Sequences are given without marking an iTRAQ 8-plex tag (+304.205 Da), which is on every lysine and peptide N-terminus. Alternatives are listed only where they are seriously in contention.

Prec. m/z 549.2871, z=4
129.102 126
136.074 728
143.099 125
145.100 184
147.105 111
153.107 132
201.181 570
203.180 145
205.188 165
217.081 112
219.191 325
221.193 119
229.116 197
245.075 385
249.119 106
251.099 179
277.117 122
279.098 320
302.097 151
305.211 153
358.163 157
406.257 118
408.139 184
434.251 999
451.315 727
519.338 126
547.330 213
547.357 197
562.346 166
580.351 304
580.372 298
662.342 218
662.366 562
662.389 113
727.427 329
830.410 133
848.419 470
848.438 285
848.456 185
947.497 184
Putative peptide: EIDEGVYDELFEK
Assignment confidence: very high, 99%
Modified residues: only the fixed ones
Elemental formula: C85[13C]14H152N20[15N]2O33
Theoretical neutral mass: 2193.1303 Da
Bond coverage: 8 of 12
Measured neutral mass: 2193.119 Da
Order taken from the database: E4-G5, Y7-L10
Ion assignments:
m/z 434.251: b1
m/z 136.074: immonium Y
m/z 451.315: y1
m/z 662.366: b3
m/z 245.075: int(DE)
m/z 727.427: y3
m/z 279.098: int(YD)
m/z 580.351: y2
m/z 848.438: b5
m/z 547.330: b2
m/z 229.116: int(ID)
m/z 947.497: b6
m/z 408.139: int(YDE)
m/z 251.099: int(YD-CO)
m/z 562.346: y2-H2O
m/z 305.211: tag ion
m/z 302.097: int(DEG)
m/z 830.410: b5-H2O
m/z 519.338: a2
m/z 277.117: int(FE)
m/z 406.257: a1
m/z 217.081: int(DE-CO)

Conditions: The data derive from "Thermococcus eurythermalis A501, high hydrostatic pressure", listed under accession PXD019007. The origin of the sample is Thermococcus eurythermalis. Sample conditions: strain: A501; material: cells; medium: Thermococcales rich medium; genome: CP008887-CP008888. The digestion used trypsin. The spectra were recorded on TripleTOF 5600.